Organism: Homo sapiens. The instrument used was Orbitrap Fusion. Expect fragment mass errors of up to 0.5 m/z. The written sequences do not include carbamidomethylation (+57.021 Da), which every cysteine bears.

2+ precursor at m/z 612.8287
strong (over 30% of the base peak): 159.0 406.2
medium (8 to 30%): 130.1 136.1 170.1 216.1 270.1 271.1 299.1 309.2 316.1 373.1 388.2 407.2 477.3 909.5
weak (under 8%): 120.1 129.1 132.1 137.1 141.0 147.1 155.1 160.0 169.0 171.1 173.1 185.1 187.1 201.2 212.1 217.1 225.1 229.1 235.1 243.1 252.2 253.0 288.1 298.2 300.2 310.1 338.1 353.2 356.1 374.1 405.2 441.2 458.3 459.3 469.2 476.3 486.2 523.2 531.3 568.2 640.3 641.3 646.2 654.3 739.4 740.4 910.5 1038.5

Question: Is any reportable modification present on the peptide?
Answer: Yes, a heavy SILAC label on K11.

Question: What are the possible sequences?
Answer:
- WEGLVYAPPGK[Label:13C(6)15N(2)] (99%)

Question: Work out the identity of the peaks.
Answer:
  406.2 y4
  309.2 y3
  316.1 b2
  373.1 b3
  407.2 y4 isotope
  477.3 y5
  136.1 Imm-Y
  299.1 b2-NH3
  909.5 y9
  388.2 y4-H2O
  288.1 a2
  739.4 y7
  640.3 y6
  910.5 y9 isotope
  212.1 y2
  155.1 y1
  1038.5 y10
  458.3 a4
  740.4 y7 isotope
  641.3 y6 isotope
  374.1 b3 isotope
  298.2 b2-H2O
  486.2 b4